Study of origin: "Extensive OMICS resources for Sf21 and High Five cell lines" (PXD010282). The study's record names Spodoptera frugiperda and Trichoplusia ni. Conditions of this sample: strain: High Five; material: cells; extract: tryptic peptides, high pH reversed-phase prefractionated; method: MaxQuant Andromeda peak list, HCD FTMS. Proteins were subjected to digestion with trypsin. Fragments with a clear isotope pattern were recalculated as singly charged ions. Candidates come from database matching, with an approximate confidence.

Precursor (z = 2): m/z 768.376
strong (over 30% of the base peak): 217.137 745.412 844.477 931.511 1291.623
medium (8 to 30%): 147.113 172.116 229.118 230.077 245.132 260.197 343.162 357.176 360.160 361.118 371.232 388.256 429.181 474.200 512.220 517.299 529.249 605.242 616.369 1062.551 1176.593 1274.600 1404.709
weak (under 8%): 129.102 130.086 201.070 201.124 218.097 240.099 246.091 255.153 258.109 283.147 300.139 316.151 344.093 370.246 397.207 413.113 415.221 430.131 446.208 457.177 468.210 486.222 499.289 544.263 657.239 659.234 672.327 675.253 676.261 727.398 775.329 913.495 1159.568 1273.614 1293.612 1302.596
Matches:
- MLDNMSVEVEQIK [near certain, 99%]
Molecular formula: C64H110N16O23S2
Monoisotopic mass: 1534.7371 Da
Matched intensity: 85%
Backbone bonds with an ion: 12 of 12
Neutral mass: 1534.737 Da
Residues whose order the peaks leave open: none
Annotation:
* 931.51 = y8
* 217.14 = a2
* 1291.62 = y11
* 745.41 = y6
* 844.48 = y7
* 1062.55 = y9
* 517.30 = y4
* 1176.59 = y10
* 616.37 = y5
* 245.13 = b2
* 360.16 = b3
* 1274.60 = y11-NH3
* 388.26 = y3
* 474.20 = b4
* 230.08 = internal-DN
* 343.16 = internal-LDN
* 260.20 = y2
* 605.24 = b5
* 229.12 = internal-LD
* 357.18 = internal-VEQ
* 1404.71 = y12
* 361.12 = internal-DNM
* 371.23 = y3-NH3
* 147.11 = y1
* 370.25 = y3-H2O
* 499.29 = y4-H2O
* 727.40 = y6-H2O
* 486.22 = internal-EVEQ
* 415.22 = internal-SVEV
* 457.18 = b4-NH3
* 913.50 = y8-H2O
* 316.15 = internal-SVE
* 258.11 = internal-EQ
* 446.21 = a4
* 130.09 = y1-NH3
* 201.12 = internal-LD-CO
* 1159.57 = y10-NH3
* 129.10 = y1-H2O
* 675.25 = b6-NH3
* 218.10 = internal-NM-CO
* 246.09 = internal-NM
* 240.10 = internal-EQ-H2O
* 1273.61 = y11-H2O